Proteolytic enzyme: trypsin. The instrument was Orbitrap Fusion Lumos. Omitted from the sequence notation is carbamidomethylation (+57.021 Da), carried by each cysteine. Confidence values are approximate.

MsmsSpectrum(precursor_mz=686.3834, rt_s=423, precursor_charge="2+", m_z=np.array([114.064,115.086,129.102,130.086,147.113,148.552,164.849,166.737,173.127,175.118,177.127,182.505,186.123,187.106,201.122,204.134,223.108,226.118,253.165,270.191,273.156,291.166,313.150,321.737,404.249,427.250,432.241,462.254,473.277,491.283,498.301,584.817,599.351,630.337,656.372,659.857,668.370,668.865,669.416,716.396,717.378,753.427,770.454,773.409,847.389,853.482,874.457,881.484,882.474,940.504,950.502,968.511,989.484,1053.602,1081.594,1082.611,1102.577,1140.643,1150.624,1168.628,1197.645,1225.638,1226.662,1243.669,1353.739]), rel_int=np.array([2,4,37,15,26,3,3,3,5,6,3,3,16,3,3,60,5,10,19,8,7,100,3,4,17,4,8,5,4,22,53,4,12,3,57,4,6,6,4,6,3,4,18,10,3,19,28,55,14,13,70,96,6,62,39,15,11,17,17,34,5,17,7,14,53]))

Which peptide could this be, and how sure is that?
LRLDTGPQSLSGK (confident, 99%)

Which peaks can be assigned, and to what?
* 129.102 = y1-18
* 130.086 = y1-17
* 147.113 = y1
* 173.127 = internal-SL-28
* 186.123 = y2-18
* 187.106 = y2-17
* 201.122 = internal-SL
* 204.134 = y2
* 226.118 = internal-PQ
* 253.165 = b2-17
* 270.191 = b2
* 273.156 = y3-18
* 291.166 = y3
* 313.150 = internal-PQS
* 404.249 = y4
* 432.241 = b8-18^2+
* 473.277 = y5-18
* 491.283 = y5
* 498.301 = b4
* 584.817 = b11^2+
* 599.351 = b5
* 656.372 = b6
* 716.396 = y7
* 753.427 = b7
* 773.409 = y8
* 853.482 = a8
* 874.457 = y9
* 881.484 = b8
* 950.502 = b9-18
* 968.511 = b9
* 989.484 = y10
* 1053.602 = a10
* 1081.594 = b10
* 1102.577 = y11
* 1150.624 = b11-18
* 1168.628 = b11
* 1225.638 = b12

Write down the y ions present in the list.
y1, y2, y3, y4, y5, y7, y8, y9, y10 and y11.